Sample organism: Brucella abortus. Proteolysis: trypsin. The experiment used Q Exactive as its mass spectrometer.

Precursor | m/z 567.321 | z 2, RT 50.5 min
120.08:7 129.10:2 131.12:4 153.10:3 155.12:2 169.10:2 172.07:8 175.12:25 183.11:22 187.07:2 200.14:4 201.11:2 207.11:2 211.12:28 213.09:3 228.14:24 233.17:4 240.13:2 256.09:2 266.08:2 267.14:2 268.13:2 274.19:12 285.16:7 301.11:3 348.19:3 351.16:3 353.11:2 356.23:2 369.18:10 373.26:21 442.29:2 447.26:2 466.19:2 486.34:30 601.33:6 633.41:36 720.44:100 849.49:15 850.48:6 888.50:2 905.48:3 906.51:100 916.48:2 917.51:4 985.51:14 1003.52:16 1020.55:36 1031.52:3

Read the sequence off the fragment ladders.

Precursor record: m/z 567.321 | charge 2+ | neutral mass 1132.627 Da.

Starting from water plus a proton (19.018), the y series reads from the C-terminus:
y1 175.12: +156.10 = R
y2 274.19: +99.07 = V
y3 373.26: +99.07 = V
y4 486.34: +113.08 = L/I
y5 633.41: +147.07 = F
y6 720.44: +87.03 = S
y7 849.49: +129.05 = E
y8 906.51: +57.02 = G
y9 1020.55: +114.04 = N
Remainder from the last y ion to MH+: 113.08 = L/I

b fragments, read from the N-terminus, starting with one proton (1.007):
b2 228.14: +227.13 = a gap consistent with A + R, or L/I + N, or Q + V
b3 285.16: +57.02 = G

Matched to LNGESFIVVR, 1132.624 Da calc. Telling L from I takes more than these masses.

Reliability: 99%
Marked peaks:
720.44,y6
906.51,y8
1020.55,y9
633.41,y5
486.34,y4
175.12,y1
228.14,b2
373.26,y3
1003.52,y9-17
849.49,y7
274.19,y2
172.07,int. NG
120.08,immonium F
285.16,b3
200.14,a2
348.19,int. SFI
301.11,int. NGE
356.23,y3-17
447.26,int. SFIV
888.50,y8-18
187.07,int. GE
268.13,b3-17
267.14,b3-18